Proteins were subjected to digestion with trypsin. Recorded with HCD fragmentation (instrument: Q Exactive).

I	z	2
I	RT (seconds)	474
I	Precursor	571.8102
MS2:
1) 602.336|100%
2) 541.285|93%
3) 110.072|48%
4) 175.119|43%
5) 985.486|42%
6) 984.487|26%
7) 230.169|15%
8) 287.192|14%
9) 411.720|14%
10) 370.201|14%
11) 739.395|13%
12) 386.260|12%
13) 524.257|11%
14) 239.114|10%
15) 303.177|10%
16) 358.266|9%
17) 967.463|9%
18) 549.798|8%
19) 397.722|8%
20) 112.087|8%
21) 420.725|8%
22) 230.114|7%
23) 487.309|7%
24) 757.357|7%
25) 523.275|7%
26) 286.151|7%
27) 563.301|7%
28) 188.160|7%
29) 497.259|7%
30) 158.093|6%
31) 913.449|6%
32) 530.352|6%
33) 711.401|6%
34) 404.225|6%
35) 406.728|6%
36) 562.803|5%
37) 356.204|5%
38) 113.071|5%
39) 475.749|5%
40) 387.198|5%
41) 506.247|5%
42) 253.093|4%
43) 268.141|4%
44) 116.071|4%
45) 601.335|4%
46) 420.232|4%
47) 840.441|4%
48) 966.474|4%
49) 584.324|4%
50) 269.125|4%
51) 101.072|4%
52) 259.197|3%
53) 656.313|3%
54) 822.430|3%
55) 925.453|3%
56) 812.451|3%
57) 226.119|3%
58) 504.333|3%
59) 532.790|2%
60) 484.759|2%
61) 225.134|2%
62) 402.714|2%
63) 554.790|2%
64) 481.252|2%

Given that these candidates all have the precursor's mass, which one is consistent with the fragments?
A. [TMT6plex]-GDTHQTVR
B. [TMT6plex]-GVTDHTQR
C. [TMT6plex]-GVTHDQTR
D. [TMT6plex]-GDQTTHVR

Option B, [TMT6plex]-GVTDHTQR. b and y ions matched: 3 for A, 15 for B, 10 for C and 3 for D.

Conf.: confident
Annotation: 101.072 imm(Q) | 110.072 imm(H) | 112.087 imm(R-NH3) | 158.093 y1-NH3 | 175.119 y1 | 230.114 int. TQ | 230.169 cleaved tag | 239.114 int. HT | 253.093 int. DH | 259.197 a1 | 286.151 y2-NH3 | 287.192 b1 | 303.177 y2 | 358.266 a2 | 370.201 b5^2+ | 386.260 b2 | 387.198 y3-NH3 | 404.225 y3 | 411.720 b6-H2O^2+ | 420.725 b6^2+ | 475.749 b7-H2O^2+ | 484.759 b7^2+ | 487.309 b3 | 523.275 y4-H2O | 524.257 y4-NH3 | 541.285 y4 | 562.803 p-H2O^2+ | 563.301 p-NH3^2+ | 584.324 b4-H2O | 602.336 b4 | 656.313 y5 | 711.401 a5 | 739.395 b5 | 757.357 y6 | 812.451 a6 | 822.430 b6-H2O | 840.441 b6